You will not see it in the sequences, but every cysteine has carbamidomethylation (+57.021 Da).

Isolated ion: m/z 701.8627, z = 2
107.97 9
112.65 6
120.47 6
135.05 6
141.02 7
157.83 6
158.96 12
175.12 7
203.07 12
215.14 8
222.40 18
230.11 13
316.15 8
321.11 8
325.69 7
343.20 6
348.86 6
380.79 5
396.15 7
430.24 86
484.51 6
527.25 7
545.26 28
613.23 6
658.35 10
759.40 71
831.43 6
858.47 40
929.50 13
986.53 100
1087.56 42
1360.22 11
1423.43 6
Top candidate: SDLTGAVTIDGPTR (confidence 0.99)
Mods: none
Molecular formula: C58H99N17O23
Calculated monoisotopic mass: 1401.7100 Da
Mass error: +0.6 ppm
Share of listed intensity explained: 76%
Cleavages seen: 10 of 13
Residues whose order the peaks leave open: S1-D2, G11-T13
Peak labels:
107.97 9 none
112.65 6 none
120.47 6 none
135.05 6 none
141.02 7 none
157.83 6 none
158.96 12 none
175.12 7 y1+
203.07 12 b2+
215.14 8 internal-LT
222.40 18 none
230.11 13 internal-TGA
316.15 8 b3+
321.11 8 none
325.69 7 none
343.20 6 none
348.86 6 none
380.79 5 none
396.15 7 none
430.24 86 y4+
484.51 6 none
527.25 7 b6-H2O+
545.26 28 b6+
613.23 6 none
658.35 10 y6+
759.40 71 y7+
831.43 6 none
858.47 40 b9+
929.50 13 y9+
986.53 100 y10+
1087.56 42 y11+
1360.22 11 none
1423.43 6 none

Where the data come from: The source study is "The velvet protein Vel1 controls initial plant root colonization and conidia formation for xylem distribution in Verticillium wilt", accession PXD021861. The biological material was derived from Verticillium dahliae JR2. Sample details: strain: JR2; material: mycelium; medium: potato dextrose medium; time: 72 h growth; extract: GFP-Trap affinity pull-down. The digestion used trypsin. Source instrument: Q Exactive HF. Multiply charged fragments may be listed at their singly charged m/z, since the data were charge-deconvoluted.